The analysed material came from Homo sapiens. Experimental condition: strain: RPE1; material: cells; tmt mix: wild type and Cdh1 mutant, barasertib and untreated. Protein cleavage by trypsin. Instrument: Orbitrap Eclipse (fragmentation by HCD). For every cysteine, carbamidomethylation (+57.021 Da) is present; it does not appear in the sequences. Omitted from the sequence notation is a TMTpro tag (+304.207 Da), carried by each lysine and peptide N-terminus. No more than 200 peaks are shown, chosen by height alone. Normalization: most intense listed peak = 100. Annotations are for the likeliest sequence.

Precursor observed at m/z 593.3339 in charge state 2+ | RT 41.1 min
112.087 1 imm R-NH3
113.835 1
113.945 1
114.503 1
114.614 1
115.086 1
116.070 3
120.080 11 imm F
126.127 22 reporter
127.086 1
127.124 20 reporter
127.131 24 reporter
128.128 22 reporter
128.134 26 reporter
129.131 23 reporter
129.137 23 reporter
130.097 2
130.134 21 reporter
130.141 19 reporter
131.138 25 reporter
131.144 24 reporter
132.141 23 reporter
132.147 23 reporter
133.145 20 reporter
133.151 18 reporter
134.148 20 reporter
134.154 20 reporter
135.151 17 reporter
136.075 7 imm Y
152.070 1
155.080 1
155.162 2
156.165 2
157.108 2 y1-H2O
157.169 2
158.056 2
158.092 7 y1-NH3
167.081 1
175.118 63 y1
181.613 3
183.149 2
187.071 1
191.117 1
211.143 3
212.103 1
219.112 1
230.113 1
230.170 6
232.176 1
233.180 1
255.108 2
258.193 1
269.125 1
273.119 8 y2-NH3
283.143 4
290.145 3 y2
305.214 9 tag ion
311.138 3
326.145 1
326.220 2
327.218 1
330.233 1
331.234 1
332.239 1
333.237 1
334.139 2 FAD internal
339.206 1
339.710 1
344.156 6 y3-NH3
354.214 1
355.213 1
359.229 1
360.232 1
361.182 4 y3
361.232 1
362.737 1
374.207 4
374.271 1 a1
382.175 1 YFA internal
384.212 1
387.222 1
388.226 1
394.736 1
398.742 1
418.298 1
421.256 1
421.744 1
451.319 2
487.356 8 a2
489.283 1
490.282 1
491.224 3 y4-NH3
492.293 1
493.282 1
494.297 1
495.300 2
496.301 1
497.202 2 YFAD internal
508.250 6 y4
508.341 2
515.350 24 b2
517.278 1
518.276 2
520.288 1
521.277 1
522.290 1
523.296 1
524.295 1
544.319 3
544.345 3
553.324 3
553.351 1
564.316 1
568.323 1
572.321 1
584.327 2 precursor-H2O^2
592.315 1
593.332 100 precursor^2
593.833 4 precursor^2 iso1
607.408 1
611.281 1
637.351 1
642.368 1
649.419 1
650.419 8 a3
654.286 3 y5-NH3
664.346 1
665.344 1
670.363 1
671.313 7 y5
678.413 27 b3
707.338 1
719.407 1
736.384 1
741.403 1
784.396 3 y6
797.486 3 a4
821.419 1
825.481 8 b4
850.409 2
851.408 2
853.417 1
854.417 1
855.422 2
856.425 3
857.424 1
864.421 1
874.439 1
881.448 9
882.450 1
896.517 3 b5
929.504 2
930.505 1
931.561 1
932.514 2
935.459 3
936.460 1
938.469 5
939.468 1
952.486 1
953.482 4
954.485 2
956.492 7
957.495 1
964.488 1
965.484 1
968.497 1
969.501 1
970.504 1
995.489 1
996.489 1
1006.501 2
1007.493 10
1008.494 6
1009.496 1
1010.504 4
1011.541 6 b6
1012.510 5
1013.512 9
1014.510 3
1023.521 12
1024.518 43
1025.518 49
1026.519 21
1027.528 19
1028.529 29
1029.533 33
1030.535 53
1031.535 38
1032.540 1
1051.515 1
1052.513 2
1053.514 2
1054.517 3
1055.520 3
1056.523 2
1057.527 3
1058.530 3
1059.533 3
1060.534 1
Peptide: PLYFADR
Confidence in the match: very strong, 99%
Modifications: only the fixed ones; Elemental formula: C50[13C]7H85N11[15N]2O14; Error: +1.5 ppm; Cleavages seen: 6 of 6; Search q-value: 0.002; Taxon: Homo sapiens; Residues the ladder does not order: none